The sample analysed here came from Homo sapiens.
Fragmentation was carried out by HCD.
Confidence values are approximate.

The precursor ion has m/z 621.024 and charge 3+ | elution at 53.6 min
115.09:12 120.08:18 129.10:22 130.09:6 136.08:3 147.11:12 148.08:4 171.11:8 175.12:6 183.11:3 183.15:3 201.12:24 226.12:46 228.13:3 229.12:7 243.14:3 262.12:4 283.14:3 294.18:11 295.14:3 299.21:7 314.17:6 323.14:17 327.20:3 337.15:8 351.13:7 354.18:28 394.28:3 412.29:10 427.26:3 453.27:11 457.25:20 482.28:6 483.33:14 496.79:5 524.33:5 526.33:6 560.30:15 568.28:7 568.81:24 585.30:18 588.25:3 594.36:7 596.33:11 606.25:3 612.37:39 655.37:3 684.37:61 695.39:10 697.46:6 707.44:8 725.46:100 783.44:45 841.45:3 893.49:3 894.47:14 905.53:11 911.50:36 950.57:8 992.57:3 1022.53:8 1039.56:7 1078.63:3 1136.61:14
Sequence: KAVLAELPQQVVQYFK
Estimated confidence: 0.99
Mods: none; Formula: C88H141N21O23; Monoisotopic mass: 1860.0509 Da; Share of listed intensity explained: 78%; Taxon: Homo sapiens; Precursor neutral mass: 1860.050 Da
Ion assignments: 147.11 is y1, 294.18 is y2, 457.25 is y3, 585.30 is y4, 684.37 is y5, 783.44 is y6, 911.50 is y7, 1039.56 is y8, 1136.61 is y9, 568.81 is y9(2+), 299.21 is b3, 412.29 is b4, 483.33 is b5, 612.37 is b6, 725.46 is b7, 950.57 is b9, 1078.63 is b10, 129.10 is y1-H2O, 130.09 is y1-NH3, 568.28 is y4-NH3, 894.47 is y7-NH3, 1022.53 is y8-NH3, 560.30 is y9-NH3(2+), 183.11 is b2-NH3, 394.28 is b4-H2O, 594.36 is b6-H2O, 707.44 is b7-H2O, 697.46 is a7, 171.11 is internal AV, 226.12 is internal PQ, 228.13 is internal QV, 314.17 is internal LAE, 327.20 is internal QVV, 354.18 is internal PQQ, 427.26 is internal LAEL, 120.08 is Imm-F, 136.08 is Imm-Y